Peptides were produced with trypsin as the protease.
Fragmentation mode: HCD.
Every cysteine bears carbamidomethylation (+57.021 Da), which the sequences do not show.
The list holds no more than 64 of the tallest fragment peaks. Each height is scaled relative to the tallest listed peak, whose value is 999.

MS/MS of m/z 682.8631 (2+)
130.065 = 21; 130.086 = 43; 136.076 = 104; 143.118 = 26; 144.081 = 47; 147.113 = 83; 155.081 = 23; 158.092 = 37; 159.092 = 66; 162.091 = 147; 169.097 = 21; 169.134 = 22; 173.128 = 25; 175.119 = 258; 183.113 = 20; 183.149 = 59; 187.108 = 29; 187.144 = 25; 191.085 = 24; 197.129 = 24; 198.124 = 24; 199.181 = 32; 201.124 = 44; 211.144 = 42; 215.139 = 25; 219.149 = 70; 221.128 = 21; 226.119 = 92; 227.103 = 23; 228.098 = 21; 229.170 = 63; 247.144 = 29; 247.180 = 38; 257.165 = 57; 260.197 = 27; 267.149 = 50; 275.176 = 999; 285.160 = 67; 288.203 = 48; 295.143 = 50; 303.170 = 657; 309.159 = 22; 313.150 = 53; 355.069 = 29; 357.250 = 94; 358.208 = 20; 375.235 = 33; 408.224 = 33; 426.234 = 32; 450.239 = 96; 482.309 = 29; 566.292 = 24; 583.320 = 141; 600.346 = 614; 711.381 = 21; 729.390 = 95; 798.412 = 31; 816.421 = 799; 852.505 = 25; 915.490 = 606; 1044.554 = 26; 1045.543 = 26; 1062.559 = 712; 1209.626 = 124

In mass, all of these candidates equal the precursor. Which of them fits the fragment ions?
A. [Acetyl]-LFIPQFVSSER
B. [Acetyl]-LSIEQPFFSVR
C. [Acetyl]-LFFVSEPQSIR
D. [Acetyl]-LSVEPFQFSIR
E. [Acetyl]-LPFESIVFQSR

Answer: C

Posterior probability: 99%
Peak annotations: y(1) at 175.12; y(2) at 288.20; y(3) at 375.24; y(5) at 600.35; y(6) at 729.39; y(7) at 816.42; y(8) at 915.49; y(9) at 1062.56; y(10) at 1209.63; b(2) at 303.17; b(3) at 450.24; y(1)-NH3 at 158.09; y(3)-NH3 at 358.21; y(5)-NH3 at 583.32; y(6)-H2O at 711.38; y(7)-H2O at 798.41; y(9)-H2O at 1044.55; b(2)-H2O at 285.16; a(2) at 275.18; int(VS-H2O) at 169.10; int(SI-CO) at 173.13; int(SI-H2O) at 183.11; int(VS) at 187.11; int(PQ-CO) at 198.12; int(SI) at 201.12; int(FV-CO) at 219.15; int(PQ) at 226.12; int(EP) at 227.10; int(FV) at 247.14; int(FF-CO) at 267.15; int(FF) at 295.14; int(PQS) at 313.15; int(PQSI) at 426.23